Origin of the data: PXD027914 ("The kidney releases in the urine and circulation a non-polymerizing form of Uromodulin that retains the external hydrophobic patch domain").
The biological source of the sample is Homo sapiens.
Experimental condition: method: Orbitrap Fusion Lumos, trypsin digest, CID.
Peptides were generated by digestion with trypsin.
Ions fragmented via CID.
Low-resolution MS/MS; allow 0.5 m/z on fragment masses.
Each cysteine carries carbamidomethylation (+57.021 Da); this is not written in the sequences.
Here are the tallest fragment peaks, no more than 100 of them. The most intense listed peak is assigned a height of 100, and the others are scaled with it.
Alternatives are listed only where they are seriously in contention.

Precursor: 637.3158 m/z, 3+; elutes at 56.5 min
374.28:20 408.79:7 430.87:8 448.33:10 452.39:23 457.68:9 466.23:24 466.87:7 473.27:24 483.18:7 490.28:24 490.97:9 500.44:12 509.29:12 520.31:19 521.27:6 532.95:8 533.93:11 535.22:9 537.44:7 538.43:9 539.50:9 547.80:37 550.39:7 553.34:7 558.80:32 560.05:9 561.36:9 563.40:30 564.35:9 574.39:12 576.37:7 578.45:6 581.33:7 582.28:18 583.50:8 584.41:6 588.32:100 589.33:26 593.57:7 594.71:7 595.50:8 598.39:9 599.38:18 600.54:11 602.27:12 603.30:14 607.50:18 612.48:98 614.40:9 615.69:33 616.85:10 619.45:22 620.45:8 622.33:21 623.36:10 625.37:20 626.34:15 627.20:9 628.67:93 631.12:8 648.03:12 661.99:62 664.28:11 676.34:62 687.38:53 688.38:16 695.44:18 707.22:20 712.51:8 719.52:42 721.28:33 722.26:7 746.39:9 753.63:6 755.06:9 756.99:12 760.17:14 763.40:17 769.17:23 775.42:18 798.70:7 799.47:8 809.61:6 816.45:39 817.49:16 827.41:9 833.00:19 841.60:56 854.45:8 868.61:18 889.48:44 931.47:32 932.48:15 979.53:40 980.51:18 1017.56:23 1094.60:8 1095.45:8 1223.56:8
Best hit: LDYEKNPAYEVDVQAR (99%)
Share of listed intensity explained: 47% | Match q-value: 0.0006 | Peptide ends: one end was not made by the enzyme
Matched peaks: 374.28 -> y3, 473.27 -> y4, 588.32 -> y5, 687.38 -> y6, 816.45 -> y7, 408.79 -> y7(2+), 979.53 -> y8, 490.28 -> y8(2+), 574.39 -> y10(2+), 695.44 -> y12(2+), 841.60 -> y14(2+), 521.27 -> b4, 763.40 -> b6, 430.87 -> b7(2+), 931.47 -> b8, 466.23 -> b8(2+), 1094.60 -> b9, 547.80 -> b9(2+), 1223.56 -> b10, 612.48 -> b10(2+), 661.99 -> b11(2+), 719.52 -> b12(2+), 769.17 -> b13(2+), 868.61 -> b15(2+), 746.39 -> b6-NH3, 760.17 -> y13(2+) or b13-H2O(2+), 589.33 -> y5 isotope, 688.38 -> y6 isotope, 817.49 -> y7 isotope, 932.48 -> b8 isotope, 980.51 -> y8 isotope